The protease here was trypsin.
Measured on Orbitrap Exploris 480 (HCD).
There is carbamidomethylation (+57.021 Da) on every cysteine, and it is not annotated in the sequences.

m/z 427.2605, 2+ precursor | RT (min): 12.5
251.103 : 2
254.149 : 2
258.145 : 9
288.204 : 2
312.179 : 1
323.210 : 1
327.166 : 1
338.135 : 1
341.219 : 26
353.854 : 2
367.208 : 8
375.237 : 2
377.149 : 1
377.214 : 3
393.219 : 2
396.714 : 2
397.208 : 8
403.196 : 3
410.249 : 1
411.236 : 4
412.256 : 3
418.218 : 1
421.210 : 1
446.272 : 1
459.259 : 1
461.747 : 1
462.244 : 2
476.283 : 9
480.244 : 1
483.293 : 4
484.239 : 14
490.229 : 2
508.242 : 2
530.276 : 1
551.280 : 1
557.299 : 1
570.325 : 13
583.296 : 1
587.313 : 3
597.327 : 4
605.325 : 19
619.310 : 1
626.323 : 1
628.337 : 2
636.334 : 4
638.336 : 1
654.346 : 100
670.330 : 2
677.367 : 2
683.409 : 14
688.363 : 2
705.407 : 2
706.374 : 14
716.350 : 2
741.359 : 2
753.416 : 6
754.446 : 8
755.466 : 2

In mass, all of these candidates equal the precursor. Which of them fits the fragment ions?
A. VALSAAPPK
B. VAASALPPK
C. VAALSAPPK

VALSAAPPK, choice A. Matches (b and y ions) = 6 for A, 3 for B and 4 for C.

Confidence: confident
Ion assignments:
y3	341.219
y4	412.256
y5	483.293
y6	570.325
y7	683.409
y8	754.446
y3-H2O	323.210
internal SAAP	327.166
Probably co-isolated: TVGLSYSK, charge 2, m/z 427.73; its peaks: b3 258.145, y3 397.208, y4 484.239, y5 597.327, y6 654.346, y7 753.416